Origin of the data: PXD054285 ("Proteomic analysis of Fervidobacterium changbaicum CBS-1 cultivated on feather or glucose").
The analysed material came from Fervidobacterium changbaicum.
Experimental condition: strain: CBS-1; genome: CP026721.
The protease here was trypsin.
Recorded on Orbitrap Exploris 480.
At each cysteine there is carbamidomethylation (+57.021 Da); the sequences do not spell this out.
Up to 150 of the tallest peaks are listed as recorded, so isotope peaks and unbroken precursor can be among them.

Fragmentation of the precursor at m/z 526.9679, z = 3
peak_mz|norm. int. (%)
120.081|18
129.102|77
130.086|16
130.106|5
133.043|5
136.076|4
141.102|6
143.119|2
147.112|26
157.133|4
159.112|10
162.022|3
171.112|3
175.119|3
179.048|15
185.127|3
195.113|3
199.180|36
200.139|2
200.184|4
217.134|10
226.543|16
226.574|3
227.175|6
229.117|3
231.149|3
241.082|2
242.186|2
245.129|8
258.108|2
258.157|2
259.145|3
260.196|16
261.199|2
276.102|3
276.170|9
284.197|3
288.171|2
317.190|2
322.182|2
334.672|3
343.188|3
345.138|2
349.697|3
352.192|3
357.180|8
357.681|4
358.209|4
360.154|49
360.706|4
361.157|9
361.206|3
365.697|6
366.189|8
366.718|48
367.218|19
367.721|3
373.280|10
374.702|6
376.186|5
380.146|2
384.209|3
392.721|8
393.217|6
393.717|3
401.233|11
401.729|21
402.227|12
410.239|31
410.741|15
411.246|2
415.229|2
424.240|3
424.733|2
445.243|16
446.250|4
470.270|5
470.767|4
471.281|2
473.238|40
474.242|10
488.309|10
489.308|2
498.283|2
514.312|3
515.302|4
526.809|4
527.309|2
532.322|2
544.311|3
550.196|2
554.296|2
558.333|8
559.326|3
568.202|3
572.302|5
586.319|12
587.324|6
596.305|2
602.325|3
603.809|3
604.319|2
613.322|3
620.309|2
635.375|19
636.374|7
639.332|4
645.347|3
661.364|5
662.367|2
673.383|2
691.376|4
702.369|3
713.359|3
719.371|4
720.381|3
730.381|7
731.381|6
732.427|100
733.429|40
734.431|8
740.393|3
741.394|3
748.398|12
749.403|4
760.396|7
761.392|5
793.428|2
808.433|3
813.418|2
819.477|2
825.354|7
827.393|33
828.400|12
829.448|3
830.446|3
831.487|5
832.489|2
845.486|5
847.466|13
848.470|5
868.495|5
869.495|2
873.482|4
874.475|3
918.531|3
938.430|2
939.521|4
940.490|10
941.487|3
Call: KFKQESVPFDLLK (prob. 0.99)
Chemical formula: C75H119N17O20
Calculated monoisotopic mass: 1577.8817 Da
Precursor error: +0.1 ppm
Explained intensity: 56%
Bonds covered: 10 of 12
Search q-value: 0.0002
From protein: Nitroreductase (CBS1_09875, A0ABX5QUY7)
Protein positions: 15-27
Measured neutral mass: 1577.882 Da
Peaks accounted for:
m/z 120.081: Imm-F
m/z 129.102: y1-H2O
m/z 130.086: y1-NH3
m/z 130.106: y1-H2O isotope
m/z 147.112: y1
m/z 242.186: y2-H2O
m/z 258.157: b2-H2O
m/z 259.145: b2-NH3
m/z 260.196: y2
m/z 261.199: y2 isotope
m/z 276.170: b2
m/z 322.182: b5-H2O++
m/z 345.138: int(QES)
m/z 360.154: int(PFD)
m/z 361.157: int(PFD) isotope
m/z 365.697: b6-H2O++
m/z 366.189: b6-NH3++
m/z 366.718: y6++
m/z 367.218: y6++ isotope
m/z 367.721: y6++ 2nd isotope
m/z 373.280: y3
m/z 374.702: b6++
m/z 376.186: int(FDL)
m/z 415.229: b7-H2O++
m/z 424.240: b7++
m/z 471.281: y4-NH3
m/z 473.238: int(KQES)
m/z 474.242: int(KQES) isotope
m/z 488.309: y4
m/z 489.308: y4 isotope
m/z 514.312: b4-H2O
m/z 515.302: b4-NH3
m/z 532.322: b4
m/z 586.319: int(PFDLL)
m/z 587.324: int(PFDLL) isotope
m/z 603.809: b10++
m/z 635.375: y5
m/z 636.374: y5 isotope
m/z 661.364: b5
m/z 662.367: b5 isotope
m/z 730.381: b6-H2O
m/z 731.381: b6-H2O isotope
m/z 732.427: y6
m/z 733.429: y6 isotope
m/z 734.431: y6 2nd isotope
m/z 748.398: b6
m/z 749.403: b6 isotope
m/z 829.448: b7-H2O
m/z 830.446: b7-NH3
m/z 831.487: y7
m/z 832.489: y7 isotope
m/z 847.466: b7
m/z 848.470: b7 isotope
m/z 918.531: y8